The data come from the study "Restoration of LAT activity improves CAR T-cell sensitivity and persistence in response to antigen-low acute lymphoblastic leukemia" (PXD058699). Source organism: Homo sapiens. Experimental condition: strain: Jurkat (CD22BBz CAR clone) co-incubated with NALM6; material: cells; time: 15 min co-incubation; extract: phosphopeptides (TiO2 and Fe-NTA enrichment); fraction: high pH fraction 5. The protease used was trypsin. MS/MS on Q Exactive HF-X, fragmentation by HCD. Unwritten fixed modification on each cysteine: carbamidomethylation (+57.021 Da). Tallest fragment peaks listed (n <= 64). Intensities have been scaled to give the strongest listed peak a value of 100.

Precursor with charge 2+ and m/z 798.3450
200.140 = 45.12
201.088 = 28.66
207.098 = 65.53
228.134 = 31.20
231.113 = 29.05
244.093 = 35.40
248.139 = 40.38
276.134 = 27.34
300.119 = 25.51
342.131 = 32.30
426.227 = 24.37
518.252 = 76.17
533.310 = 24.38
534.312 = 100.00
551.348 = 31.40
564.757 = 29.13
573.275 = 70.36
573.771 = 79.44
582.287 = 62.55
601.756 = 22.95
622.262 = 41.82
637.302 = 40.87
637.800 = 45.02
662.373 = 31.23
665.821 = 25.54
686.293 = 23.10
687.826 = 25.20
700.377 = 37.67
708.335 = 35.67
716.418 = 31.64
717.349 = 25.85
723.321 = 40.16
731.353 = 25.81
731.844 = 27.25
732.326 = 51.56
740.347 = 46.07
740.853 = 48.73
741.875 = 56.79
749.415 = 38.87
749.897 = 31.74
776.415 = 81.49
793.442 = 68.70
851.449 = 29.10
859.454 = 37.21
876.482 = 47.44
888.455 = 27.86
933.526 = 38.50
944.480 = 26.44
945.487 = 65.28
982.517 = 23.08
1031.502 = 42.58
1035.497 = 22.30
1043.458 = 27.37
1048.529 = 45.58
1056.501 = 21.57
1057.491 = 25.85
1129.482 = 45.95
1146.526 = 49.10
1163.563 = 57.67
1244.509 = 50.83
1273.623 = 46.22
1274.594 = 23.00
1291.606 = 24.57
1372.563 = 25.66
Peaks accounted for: 207.098 is y2 | 276.134 is b2 | 551.348 is b4 | 793.442 is b6 | 534.312 is b4-NH3 | 662.373 is b5-NH3 | 776.415 is b6-NH3 | 876.482 is b7-H3PO4 | 1048.529 is b9-H3PO4 | 1129.482 is b9-NH3 | 564.757 is b9-H2O^2 | 1163.563 is b10-H3PO4 | 1244.509 is b10-NH3 | 582.287 is b10-H3PO4^2 | 622.262 is b10-H2O^2 | 1291.606 is b11-H3PO4 | 1372.563 is b11-NH3 | 686.293 is b11-H2O^2 | 248.139 is a2
Possible identities:
1. QFLR[Label:13C(6)]QNT[Phospho]GDDQTS: 99%
Calculated monoisotopic mass: 1594.6720 Da | Precursor error: +2.2 ppm | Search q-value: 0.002 | Organism: Homo sapiens | Observed mass: 1594.675 Da